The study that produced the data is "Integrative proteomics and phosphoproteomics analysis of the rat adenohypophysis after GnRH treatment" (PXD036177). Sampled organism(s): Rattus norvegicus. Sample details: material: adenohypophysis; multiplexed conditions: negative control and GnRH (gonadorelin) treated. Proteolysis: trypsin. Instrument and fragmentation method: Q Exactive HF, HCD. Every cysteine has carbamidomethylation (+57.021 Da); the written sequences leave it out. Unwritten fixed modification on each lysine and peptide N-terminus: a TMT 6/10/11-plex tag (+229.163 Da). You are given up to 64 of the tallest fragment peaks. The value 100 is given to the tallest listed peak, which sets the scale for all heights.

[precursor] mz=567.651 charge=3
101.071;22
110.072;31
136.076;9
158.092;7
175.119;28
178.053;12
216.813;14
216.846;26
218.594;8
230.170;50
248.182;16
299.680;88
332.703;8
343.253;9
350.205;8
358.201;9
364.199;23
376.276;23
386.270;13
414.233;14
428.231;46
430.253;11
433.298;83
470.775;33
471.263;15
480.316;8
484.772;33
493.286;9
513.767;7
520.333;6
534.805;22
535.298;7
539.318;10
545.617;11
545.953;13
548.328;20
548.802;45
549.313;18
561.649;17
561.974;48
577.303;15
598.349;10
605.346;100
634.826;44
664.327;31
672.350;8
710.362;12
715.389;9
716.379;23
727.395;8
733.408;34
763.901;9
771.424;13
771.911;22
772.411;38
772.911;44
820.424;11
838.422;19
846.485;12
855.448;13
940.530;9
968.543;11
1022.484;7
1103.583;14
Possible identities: {"RPDQ[Deamidated]QLQGDGK": 0.99}
PTMs: deamidation on Q4; Calculated monoisotopic mass: 1699.9259 Da; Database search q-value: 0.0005; Organism: Rattus norvegicus; Precursor neutral mass: 1699.931 Da; Residues the ladder does not order: P2-D3
Peak identities:
101.071 Q immonium
230.170 tag ion
299.680 b3++
358.201 y5-H2O++
364.199 b4++
376.276 y1
386.270 b1
428.231 b5++
433.298 y2
484.772 b6++
548.328 y3
548.802 b7++
561.649 p-H2O+++
561.974 p-NH3+++
577.303 b8++
598.349 b3
605.346 y4
634.826 b9++
710.362 b4-NH3
715.389 y5-H2O
716.379 y5-NH3
727.395 b4
733.408 y5
838.422 b5-NH3
846.485 y6
855.448 b5
968.543 b6
1103.583 y8